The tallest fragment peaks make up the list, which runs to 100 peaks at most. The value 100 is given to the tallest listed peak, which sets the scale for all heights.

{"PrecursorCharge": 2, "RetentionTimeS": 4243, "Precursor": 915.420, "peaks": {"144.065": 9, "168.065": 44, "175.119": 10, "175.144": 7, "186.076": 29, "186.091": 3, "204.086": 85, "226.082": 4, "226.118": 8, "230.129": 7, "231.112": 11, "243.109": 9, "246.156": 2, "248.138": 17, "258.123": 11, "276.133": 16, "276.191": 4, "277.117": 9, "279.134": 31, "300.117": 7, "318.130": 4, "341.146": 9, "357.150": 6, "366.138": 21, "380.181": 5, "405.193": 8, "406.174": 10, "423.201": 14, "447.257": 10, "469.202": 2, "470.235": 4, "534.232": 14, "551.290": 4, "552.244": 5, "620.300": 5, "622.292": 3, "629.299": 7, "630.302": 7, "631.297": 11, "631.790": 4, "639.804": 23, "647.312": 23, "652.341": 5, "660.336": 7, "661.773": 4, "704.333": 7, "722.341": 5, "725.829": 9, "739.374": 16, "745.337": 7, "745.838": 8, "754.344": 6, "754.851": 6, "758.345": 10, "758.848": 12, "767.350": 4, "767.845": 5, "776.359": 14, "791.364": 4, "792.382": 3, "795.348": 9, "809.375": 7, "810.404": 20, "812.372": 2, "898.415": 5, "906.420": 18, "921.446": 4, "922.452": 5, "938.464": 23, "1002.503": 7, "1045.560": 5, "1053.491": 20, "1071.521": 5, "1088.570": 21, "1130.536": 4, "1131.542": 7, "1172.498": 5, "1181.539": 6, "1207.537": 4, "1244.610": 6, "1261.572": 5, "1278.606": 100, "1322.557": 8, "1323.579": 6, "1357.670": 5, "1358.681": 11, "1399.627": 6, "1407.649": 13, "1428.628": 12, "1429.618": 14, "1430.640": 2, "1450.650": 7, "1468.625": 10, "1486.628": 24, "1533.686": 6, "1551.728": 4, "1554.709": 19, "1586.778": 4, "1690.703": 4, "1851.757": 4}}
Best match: QFFEPQDQASTNYVR (confidence 90%)
Mods: none
Matched intensity: 36%
Bonds covered: 11 of 14
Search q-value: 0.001
Species: Rattus norvegicus
Annotation: 175.119 (y1), 248.138 (a2), 258.123 (b2-H2O), 276.133 (b2), 341.146 (PQD internal), 405.193 (b3-H2O), 406.174 (b3-NH3), 423.201 (b3), 469.202 (PQDQ internal), 534.232 (b4-H2O), 551.290 (y4), 552.244 (b4), 639.804 (y11++), 652.341 (y5), 704.333 (y12++), 722.341 (y6-NH3), 739.374 (y6), 810.404 (y7), 906.420 (parent-H2O++), 921.446 (y8-NH3), 938.464 (y8), 1053.491 (y9), 1181.539 (y10), 1278.606 (y11), 1407.649 (y12), 1554.709 (y13)
Probably co-isolated: NQNINLENNLGEVEAR [z=2] - 243.109 (b2), 246.156 (y2), 357.150 (b3), 470.235 (b4), 1130.536 (y10), 1357.670 (y12)

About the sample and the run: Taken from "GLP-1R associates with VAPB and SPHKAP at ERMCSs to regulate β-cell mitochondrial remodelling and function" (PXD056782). The sample analysed here came from Rattus norvegicus. Experimental condition: material: beta cell line (insulinoma cells); extract: anti-FLAG co-immunoprecipitate, on-bead tryptic digest. Protease: trypsin. Measured on Q Exactive (HCD).